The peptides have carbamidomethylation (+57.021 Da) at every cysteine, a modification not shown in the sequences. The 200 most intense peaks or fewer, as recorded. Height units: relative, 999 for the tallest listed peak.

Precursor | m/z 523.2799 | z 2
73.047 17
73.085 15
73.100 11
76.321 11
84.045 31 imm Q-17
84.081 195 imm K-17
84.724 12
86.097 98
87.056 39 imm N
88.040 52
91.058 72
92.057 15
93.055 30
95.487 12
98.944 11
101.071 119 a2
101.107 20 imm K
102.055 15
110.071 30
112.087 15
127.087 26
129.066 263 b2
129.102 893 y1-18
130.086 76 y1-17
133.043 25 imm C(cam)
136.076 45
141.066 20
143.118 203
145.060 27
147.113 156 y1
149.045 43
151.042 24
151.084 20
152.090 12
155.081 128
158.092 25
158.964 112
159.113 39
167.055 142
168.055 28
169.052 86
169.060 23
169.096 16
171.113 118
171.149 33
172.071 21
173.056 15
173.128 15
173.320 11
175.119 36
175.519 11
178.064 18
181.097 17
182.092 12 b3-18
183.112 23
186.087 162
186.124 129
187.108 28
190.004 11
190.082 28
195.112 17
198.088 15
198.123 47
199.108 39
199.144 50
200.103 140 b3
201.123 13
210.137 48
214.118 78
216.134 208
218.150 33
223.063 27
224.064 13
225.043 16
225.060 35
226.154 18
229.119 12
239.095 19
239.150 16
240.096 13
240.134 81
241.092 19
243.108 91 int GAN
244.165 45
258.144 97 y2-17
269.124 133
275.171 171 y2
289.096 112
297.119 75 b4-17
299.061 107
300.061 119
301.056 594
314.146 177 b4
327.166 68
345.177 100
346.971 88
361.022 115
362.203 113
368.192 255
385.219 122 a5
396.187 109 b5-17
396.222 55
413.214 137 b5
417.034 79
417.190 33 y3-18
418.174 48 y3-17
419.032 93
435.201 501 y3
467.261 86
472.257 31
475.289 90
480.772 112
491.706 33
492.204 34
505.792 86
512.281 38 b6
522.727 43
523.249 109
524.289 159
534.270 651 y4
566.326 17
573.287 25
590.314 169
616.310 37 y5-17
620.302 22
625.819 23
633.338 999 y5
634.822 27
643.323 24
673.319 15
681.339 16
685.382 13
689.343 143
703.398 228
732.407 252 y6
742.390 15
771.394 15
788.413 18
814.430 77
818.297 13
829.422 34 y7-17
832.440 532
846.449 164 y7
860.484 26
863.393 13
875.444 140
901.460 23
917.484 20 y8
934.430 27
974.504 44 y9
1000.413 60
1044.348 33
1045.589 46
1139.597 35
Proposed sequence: AGANVVVCQK
Confidence in the match: 0.90
Formula: C43H76N14O14S
Calculated mass: 1044.5386 Da
Mass error: +6.3 ppm
Bond coverage: 9 of 9
Precursor neutral mass: 1044.545 Da
Order taken from the database: none

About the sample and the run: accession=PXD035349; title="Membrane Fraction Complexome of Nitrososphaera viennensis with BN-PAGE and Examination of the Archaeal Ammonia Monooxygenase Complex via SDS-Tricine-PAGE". Taxon: Nitrososphaera viennensis EN76. Sample details: strain: EN76; material: membrane fraction; medium: freshwater medium with ammonium chloride and pyruvate; setting: continuous bioreactor culture; extract: n-dodecyl-beta-D-maltoside solubilised membrane proteins, gel bands. Proteins were cut into peptides with trypsin. Analysis was carried out on Q Exactive HF. Multiply charged fragments may be listed at their singly charged m/z, since the data were charge-deconvoluted.